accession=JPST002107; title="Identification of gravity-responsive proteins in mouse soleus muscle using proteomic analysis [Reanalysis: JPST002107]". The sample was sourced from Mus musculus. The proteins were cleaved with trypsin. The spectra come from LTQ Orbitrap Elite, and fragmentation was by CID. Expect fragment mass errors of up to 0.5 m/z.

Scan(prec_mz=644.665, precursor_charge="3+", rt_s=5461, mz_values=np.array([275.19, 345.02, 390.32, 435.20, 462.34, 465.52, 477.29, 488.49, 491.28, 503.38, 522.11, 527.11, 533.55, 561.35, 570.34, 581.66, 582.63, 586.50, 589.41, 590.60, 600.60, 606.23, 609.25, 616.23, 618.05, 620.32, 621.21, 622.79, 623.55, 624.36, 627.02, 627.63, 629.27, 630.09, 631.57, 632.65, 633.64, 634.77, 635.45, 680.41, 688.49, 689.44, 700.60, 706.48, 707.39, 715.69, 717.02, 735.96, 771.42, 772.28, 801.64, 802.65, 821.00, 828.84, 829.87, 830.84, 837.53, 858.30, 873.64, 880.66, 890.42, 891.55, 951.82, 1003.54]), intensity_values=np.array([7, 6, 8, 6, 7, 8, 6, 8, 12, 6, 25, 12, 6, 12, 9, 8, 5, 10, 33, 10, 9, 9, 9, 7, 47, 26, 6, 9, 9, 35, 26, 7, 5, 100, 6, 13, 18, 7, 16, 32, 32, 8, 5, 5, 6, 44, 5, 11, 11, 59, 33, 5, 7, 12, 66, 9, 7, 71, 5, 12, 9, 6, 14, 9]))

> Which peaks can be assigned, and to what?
[(275.19, "b2"), (345.02, "y6 2+"), (390.32, "b3"), (465.52, "y8 2+"), (488.49, "y4"), (503.38, "b4"), (522.11, "y9 2+"), (586.50, "y10 2+"), (589.41, "y5"), (590.60, "y5 13C"), (622.79, "b10 2+"), (688.49, "y6"), (689.44, "y6 13C"), (715.69, "y12 2+"), (772.28, "y13 2+"), (801.64, "y7"), (802.65, "y7 13C"), (829.87, "y14 2+"), (858.30, "y15 2+"), (890.42, "b7"), (891.55, "b7 13C"), (1003.54, "b8")]

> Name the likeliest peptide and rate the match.
(+57.02)-C(+57.02)GDLEEELKIVTNNLK
Probability: 85%

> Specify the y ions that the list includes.
y4, y5, y6, y7, y8, y9, y10, y12, y13, y14 and y15.

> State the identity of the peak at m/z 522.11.
m/z 522.11 is labelled y9 2+, which refers to the last 9 residues (LKIVTNNLK), charge 2+.